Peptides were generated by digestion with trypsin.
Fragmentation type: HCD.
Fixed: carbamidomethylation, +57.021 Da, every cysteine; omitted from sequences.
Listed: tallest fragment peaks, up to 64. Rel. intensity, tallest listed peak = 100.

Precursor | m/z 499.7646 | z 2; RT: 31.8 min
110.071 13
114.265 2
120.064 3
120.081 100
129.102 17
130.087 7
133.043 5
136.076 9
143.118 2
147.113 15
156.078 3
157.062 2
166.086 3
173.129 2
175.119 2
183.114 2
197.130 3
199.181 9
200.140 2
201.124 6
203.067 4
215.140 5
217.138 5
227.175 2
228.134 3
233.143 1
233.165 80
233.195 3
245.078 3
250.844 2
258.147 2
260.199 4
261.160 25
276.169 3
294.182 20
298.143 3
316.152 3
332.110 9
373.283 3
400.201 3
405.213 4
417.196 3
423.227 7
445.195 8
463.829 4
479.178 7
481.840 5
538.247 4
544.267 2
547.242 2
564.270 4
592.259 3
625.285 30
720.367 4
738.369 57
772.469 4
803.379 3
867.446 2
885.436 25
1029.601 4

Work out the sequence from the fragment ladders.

With m/z 499.7646 and charge 2+, the precursor has a neutral mass of 997.515 Da.

y-ion series, C-terminus onward, starting at 19.018 (water plus a proton):
y1 147.113: +128.095 = K
y2 294.182: +147.069 = F
y3 423.227: +129.045 = E
y4 538.247: +115.020 = D
y5 625.285: +87.038 = S
y6 738.369: +113.084 = L/I
y7 885.436: +147.067 = F
Last y ion to whole peptide (MH+): 113.09 = L/I

The matched sequence, LFLSDEFK, has a theoretical mass of 997.512 Da. The ladders do not distinguish L from I.

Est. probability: 99%
Marked peaks: 120.081 = imm(F); 233.165 = a2; 738.369 = y6; 625.285 = y5; 261.160 = b2; 885.436 = y7; 294.182 = y2; 129.102 = y1-H2O; 147.113 = y1; 332.110 = internal SDE; 445.195 = internal LSDE; 423.227 = y3; 130.087 = y1-NH3; 479.178 = internal SDEF; 201.124 = internal LS; 203.067 = internal SD; 405.213 = y3-H2O; 538.247 = y4; 276.169 = y2-H2O; 245.078 = internal DE; 298.143 = internal LSD-H2O; 316.152 = internal LSD; 173.129 = internal LS-CO; 183.114 = internal LS-H2O